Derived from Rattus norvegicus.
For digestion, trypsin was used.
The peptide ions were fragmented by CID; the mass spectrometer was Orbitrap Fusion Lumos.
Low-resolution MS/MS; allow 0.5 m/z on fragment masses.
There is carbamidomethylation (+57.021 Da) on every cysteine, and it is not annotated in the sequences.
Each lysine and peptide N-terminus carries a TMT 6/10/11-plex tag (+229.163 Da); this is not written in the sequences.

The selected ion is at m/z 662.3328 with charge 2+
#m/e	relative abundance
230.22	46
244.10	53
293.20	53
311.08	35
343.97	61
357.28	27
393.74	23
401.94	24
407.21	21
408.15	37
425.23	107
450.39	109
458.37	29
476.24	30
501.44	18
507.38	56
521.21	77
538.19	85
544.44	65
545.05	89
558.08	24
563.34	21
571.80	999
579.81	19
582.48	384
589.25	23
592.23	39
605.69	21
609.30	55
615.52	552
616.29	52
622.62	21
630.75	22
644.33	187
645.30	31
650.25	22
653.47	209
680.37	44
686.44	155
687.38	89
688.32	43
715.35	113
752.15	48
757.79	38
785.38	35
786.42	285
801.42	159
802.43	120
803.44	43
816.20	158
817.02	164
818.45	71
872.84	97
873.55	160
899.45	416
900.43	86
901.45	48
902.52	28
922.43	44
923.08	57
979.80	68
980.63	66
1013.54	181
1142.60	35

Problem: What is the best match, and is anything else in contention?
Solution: DLGEAALNEY (0.99)

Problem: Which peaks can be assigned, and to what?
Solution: 899.45 -> b7, 786.42 -> b6, 653.47 -> parent-H2O^2, 644.33 -> b4, 1013.54 -> b8, 715.35 -> b5, 425.23 -> y3, 900.43 -> b7 iso1, 538.19 -> y4, 521.21 -> y4-NH3, 609.30 -> y5, 293.20 -> y2-H2O, 680.37 -> y6, 592.23 -> y5-NH3, 408.15 -> y3-NH3, 311.08 -> y2, 1142.60 -> b9, 645.30 -> b4 iso1, 458.37 -> b2, 407.21 -> y3-H2O

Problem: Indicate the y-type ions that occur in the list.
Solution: y2, y3, y4, y5 and y6.

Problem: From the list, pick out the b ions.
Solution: b2, b4, b5, b6, b7, b8 and b9.